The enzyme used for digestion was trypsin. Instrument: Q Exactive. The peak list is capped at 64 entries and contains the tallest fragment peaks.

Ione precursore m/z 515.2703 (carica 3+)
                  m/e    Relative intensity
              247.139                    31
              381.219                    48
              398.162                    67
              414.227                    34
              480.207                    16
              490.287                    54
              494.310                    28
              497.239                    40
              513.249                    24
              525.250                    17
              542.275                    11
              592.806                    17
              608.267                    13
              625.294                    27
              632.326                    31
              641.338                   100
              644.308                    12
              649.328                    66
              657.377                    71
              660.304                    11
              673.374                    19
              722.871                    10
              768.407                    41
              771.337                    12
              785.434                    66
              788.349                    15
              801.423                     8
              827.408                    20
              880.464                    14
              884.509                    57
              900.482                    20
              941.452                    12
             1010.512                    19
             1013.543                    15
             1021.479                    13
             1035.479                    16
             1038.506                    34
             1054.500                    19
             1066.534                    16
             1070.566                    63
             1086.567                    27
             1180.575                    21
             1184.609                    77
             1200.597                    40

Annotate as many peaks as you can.
381.219 is y3; 494.310 is y4; 657.377 is y5; 785.434 is y6; 884.509 is y7; 1013.543 is y8; 1070.566 is y9; 1184.609 is y10; 592.806 is y10^2+; 649.328 is y11^2+; 722.871 is y12^2+; 247.139 is b2; 660.304 is b6; 768.407 is y6-NH3; 513.249 is b5-H2O; 542.275 is QYLH internal

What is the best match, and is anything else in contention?
VFP(+15.99)NGEVQYLHPK, probability 0.90

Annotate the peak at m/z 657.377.
Identity of m/z 657.377: y5 - the last 5 residues (YLHPK), charge 1+.